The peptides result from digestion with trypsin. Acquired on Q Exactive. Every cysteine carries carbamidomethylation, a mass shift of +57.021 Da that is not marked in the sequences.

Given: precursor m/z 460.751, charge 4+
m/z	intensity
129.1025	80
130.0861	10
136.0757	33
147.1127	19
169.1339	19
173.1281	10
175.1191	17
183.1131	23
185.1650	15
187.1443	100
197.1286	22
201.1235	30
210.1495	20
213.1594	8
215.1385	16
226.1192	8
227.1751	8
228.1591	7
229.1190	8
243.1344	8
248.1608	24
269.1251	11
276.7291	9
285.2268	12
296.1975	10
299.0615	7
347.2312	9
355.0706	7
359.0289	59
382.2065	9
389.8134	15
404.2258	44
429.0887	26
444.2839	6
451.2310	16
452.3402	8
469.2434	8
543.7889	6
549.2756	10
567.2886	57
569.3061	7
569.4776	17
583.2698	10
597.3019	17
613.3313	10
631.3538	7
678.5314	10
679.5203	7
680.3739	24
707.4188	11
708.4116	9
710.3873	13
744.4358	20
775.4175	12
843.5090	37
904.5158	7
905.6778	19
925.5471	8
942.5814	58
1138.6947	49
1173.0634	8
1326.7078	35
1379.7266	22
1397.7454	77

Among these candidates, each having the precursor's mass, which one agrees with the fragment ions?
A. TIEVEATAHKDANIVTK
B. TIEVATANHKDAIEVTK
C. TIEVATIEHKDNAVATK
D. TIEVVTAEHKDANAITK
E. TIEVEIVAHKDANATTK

The peptide is TIEVATANHKDAIEVTK (B). The counts of b and y ions that match are 5 for A, 9 for B, 7 for C, 4 for D and 4 for E.

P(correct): 99%
Ions assigned:
mz,ion
129.1025,y1-18
130.0861,y1-17
147.1127,y1
187.1443,a2
197.1286,b2-18
215.1385,b2
248.1608,y2
347.2312,y3
469.2434,b9^2
569.3061,y10-17^2
613.3313,y11^2
775.4175,y7
1326.7078,y12
1379.7266,y13-18
1397.7454,y13